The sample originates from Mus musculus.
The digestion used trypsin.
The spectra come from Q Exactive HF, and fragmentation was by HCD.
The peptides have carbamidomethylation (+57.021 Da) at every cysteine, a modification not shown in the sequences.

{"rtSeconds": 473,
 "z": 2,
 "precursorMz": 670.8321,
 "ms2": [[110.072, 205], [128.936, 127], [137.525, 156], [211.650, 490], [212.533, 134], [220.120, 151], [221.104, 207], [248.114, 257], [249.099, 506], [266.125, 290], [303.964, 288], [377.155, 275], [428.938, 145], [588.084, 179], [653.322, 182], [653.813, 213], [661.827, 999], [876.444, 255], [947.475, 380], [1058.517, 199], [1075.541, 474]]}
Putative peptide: QHQASDEIREK
Confidence: very likely
Chemical formula: C54H89N19O21 | Theoretical neutral mass: 1339.6480 Da | Error: +1.2 ppm | Share of listed intensity explained: 63% | Bonds covered: 3 of 10 | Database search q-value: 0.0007 | Measured neutral mass: 1339.650 Da | Order not fixed by the main ion series: Q1-H2, S5-K11
Fragment matches: p-H2O^2 661.83, b(2)-NH3 249.10, y(9) 1075.54, y(8) 947.48, b(2) 266.13, b(3)-NH3 377.16, b(2)-H2O 248.11, y(7) 876.44, imm H 110.07, y(9)-NH3 1058.52